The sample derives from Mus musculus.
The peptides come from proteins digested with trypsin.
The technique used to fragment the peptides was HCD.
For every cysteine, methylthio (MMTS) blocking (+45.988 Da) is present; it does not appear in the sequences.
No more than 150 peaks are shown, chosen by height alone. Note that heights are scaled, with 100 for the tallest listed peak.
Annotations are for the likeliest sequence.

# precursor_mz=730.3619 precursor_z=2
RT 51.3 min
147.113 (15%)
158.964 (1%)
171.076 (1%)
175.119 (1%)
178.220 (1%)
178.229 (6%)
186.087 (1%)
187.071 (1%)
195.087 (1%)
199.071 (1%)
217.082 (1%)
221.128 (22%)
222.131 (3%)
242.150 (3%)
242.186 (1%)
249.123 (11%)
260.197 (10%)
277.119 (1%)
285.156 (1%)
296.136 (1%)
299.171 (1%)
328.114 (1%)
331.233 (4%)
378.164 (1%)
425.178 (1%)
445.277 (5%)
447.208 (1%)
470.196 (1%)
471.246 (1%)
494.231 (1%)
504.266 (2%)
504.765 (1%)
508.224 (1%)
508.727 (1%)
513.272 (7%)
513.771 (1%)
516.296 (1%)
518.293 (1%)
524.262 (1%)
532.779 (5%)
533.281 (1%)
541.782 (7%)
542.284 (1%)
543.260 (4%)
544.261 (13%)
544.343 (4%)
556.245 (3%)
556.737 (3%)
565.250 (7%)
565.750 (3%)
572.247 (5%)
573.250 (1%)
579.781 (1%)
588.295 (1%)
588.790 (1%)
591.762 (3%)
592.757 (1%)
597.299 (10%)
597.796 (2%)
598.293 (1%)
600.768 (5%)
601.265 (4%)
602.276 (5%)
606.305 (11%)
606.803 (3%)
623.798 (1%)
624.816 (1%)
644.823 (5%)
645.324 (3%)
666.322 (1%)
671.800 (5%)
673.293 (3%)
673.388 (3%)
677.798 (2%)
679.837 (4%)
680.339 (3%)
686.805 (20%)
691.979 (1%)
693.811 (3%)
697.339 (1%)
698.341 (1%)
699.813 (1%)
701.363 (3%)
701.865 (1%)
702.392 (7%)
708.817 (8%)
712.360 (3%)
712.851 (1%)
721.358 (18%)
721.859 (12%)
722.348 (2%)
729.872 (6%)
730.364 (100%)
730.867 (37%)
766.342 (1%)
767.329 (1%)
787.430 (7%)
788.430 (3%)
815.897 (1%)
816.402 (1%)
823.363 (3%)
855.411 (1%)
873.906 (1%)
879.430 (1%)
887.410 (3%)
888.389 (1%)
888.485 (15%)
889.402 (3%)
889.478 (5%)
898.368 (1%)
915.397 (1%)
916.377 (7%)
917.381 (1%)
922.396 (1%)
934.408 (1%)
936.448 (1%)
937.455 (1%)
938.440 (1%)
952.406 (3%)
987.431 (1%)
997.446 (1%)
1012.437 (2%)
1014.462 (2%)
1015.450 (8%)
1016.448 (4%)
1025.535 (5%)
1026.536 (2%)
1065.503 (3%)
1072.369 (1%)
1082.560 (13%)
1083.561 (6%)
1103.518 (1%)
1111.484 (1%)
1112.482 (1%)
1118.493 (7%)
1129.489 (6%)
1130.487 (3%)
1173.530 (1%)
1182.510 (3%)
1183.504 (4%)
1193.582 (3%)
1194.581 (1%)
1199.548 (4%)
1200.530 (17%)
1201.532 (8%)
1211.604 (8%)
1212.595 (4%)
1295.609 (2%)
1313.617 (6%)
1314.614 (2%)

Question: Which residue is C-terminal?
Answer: Lysine, symbol K.

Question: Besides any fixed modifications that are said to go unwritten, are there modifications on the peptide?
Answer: Yep: deamidation on Q3.

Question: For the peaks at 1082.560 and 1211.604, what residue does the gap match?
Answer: Spacing 129.044 -> glutamine (Q) with deamidation, residue mass 129.043.

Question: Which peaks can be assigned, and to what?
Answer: precursor++ = 730.364; precursor++ isotope = 730.867; a2 = 221.128; precursor-H2O++ = 721.358; b11 = 1200.530; y8 = 888.485; y1 = 147.113; y10 = 1082.560; precursor-H2O++ isotope = 721.859; b2 = 249.123; y11++ = 606.305; y2 = 260.197; y11-H2O++ = 597.299; b11 isotope = 1201.532; b9 = 1015.450; y11 = 1211.604; b10++ = 565.250; y10++ = 541.782; y9++ = 513.272; b8 = 916.377; y7 = 787.430; b10 = 1129.489; y10 isotope = 1083.561; b12 = 1313.617; y9 = 1025.535; y4 = 445.277; y10-H2O++ = 532.779; b5 = 572.247; b11++ = 600.768; b11++ isotope = 601.265; y12++ = 679.837; b9 isotope = 1016.448; y3 = 331.233; y5 = 544.343; b11-NH3 = 1183.504; b10 isotope = 1130.487; y6 = 673.388; y11++ isotope = 606.803; y11-H2O = 1193.582; b10++ isotope = 565.750; b11-H2O = 1182.510; a2 isotope = 222.131; b10-NH3++ = 556.737; b6 = 673.293; y12++ isotope = 680.339; b10-H2O++ = 556.245; y7 isotope = 788.430; b11-H2O++ = 591.762; y11-H2O++ isotope = 597.796; b12 isotope = 1314.614; b12-H2O = 1295.609; y9 isotope = 1026.536; y9-H2O++ = 504.266; internal GH = 195.087; y9++ isotope = 513.771; y11-H2O isotope = 1194.581; b8 isotope = 917.381; b8-H2O = 898.368; a8 = 888.389; internal NA = 186.087; b9++ = 508.224; internal NAI = 299.171; y10++ isotope = 542.284; internal FQ(deam) = 277.119; internal Q(deam)G = 187.071; y10-H2O++ isotope = 533.281; y11-H2O++ 2nd isotope = 598.293; b9++ isotope = 508.727; y9-H2O++ isotope = 504.765; b5 isotope = 573.250; b9-H2O = 997.446; internal GHT = 296.136; b10-H2O = 1111.484; b3 = 378.164; internal VNA = 285.156; y2-H2O = 242.186; internal Q(deam)GHT = 425.178

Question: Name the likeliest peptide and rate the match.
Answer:
1. TFQ(deam)GHTNEVNAIK: 0.99

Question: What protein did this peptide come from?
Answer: F-box-like/WD repeat-containing protein TBL1X (Tbl1x, Q9QXE7), residues 357 to 369; the same sequence is also encoded elsewhere (other genes: 1).

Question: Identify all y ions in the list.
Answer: y1, y2, y3, y4, y5, y6, y7, y8, y9, y10, y11 and y12.

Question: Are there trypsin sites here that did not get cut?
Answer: No, none.

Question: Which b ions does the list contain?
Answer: b2, b3, b5, b6, b8, b9, b10, b11 and b12.